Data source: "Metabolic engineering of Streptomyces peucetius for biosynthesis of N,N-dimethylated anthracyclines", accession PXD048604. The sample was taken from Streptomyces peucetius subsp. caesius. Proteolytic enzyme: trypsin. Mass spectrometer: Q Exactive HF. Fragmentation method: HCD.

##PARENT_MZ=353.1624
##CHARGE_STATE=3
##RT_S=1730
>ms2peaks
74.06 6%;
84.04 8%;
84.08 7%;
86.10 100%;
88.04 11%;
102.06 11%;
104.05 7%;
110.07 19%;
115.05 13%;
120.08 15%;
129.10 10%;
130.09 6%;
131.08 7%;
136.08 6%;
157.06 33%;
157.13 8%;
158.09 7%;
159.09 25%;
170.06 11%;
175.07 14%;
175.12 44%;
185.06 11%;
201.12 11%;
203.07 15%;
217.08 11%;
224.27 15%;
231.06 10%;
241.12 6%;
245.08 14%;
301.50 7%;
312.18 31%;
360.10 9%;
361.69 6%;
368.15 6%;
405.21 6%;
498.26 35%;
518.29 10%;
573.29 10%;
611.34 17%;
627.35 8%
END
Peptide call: SDDELWHR
Assignment confidence: 99%
Mass error: +2.7 ppm; Matched intensity: 67%; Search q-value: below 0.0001
Peak assignments:
175.12	y(1)
312.18	y(2)
498.26	y(3)
611.34	y(4)
203.07	b(2)
158.09	y(1)-17
241.12	y(3)-17^2
361.69	y(5)-18^2
185.06	b(2)-18
175.07	a(2)
217.08	int DE-28
231.06	int DD
245.08	int DE
360.10	int DDE
84.04	Imm-E-18
86.10	Imm-L/I
88.04	Imm-D
102.06	Imm-E
110.07	Imm-H
159.09	Imm-W